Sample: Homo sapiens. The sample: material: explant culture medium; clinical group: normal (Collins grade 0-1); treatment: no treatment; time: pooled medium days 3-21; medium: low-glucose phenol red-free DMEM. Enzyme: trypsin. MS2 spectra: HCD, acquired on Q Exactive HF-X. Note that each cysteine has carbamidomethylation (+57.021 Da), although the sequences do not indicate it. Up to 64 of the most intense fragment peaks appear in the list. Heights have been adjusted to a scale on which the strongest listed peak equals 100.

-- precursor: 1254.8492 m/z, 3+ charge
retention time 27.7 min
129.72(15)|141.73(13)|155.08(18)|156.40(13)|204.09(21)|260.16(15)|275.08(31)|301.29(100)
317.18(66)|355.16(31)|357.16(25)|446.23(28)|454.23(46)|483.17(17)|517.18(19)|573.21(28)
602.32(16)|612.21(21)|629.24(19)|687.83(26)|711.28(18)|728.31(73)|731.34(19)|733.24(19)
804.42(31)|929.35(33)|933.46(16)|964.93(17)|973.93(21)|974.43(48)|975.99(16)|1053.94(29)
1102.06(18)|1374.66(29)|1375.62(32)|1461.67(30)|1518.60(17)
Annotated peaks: 260.16 y(2); 317.18 y(3); 446.23 y(4); 602.32 y(6); 804.42 y(8); 933.46 y(9); 1374.66 y(13); 687.83 y(13)++; 1461.67 y(14); 731.34 y(14)++; 973.93 y(19)++; 1053.94 y(20)++; 275.08 b(2); 629.24 b(6); 728.31 b(7); 964.93 y(19)-H2O++; 483.17 b(5)-NH3; 612.21 b(6)-NH3; 711.28 b(7)-NH3; 155.08 PG internal; 355.16 PGAE internal; 357.16 CPV internal; 454.23 PGAEV internal; 733.24 PEGECC internal; 974.43 y(19)++ isotope
First choice: NCPGAEVPEGECCPVCPDGSESPTDQETTGVEGP(ox)K
Match probability: 40%
Alternatives: none found